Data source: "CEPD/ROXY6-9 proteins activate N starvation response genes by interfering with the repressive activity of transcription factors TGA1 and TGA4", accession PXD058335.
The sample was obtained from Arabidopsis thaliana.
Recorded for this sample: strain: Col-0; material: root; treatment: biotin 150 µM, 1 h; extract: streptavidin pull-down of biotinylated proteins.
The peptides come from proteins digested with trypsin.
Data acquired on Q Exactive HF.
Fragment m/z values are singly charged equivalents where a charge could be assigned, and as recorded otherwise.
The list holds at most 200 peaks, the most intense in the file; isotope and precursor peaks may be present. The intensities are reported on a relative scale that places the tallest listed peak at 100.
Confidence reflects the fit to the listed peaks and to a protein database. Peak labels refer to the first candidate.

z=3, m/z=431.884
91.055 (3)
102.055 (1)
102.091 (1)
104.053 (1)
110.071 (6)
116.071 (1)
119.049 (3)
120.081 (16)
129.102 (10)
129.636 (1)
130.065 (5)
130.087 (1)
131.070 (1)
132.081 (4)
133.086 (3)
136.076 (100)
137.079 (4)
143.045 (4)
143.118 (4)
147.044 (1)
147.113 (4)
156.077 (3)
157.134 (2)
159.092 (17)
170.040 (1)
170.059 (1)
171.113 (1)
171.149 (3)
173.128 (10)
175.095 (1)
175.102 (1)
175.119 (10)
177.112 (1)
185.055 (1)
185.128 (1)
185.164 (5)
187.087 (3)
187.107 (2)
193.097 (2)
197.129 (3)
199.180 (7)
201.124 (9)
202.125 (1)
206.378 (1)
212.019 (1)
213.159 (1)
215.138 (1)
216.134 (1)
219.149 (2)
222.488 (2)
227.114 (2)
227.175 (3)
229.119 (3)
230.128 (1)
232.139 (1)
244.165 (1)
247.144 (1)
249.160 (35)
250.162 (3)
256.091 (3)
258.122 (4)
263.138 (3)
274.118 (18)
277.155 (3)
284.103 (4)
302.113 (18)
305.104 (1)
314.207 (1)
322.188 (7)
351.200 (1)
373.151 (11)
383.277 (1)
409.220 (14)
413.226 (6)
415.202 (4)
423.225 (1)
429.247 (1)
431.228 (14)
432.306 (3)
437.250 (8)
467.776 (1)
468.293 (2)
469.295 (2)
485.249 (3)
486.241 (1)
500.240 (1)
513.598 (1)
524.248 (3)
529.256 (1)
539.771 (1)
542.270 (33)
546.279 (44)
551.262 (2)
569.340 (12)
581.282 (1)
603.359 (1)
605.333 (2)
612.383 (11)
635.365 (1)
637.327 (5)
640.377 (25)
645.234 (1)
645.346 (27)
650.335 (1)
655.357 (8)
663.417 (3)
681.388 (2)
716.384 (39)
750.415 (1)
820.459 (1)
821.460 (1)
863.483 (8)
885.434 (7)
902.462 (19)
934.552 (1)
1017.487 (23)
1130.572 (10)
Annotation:
y1 175.119
y2 322.188
y3 409.220
y4 546.279
y5 645.346
y6 716.384
y7 902.462
y8 1017.487
y9 1130.572
b2 277.155
y4-NH3 529.256
y8-H2O^2 500.240
b9-H2O^2 551.262
a2 249.160
int. AV-CO 143.118
int. AV 171.113
int. LD-CO 201.124
int. LD 229.119
int. WA-CO 230.128
int. WA 258.122
int. DW-CO 274.118
int. DW 302.113
int. DWA 373.151
H immonium 110.071
F immonium 120.081
Y immonium 136.076
W immonium 159.092
Y immonium+i 137.079
int. LD-CO+i 202.125
a2+i 250.162
ID: YLDWAVHSFR
Reliability: 99%
Other contenders: n/a
Formula: C62H84N16O15
Bonds covered: 9 of 9
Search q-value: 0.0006
Cleavage: one end was not made by the enzyme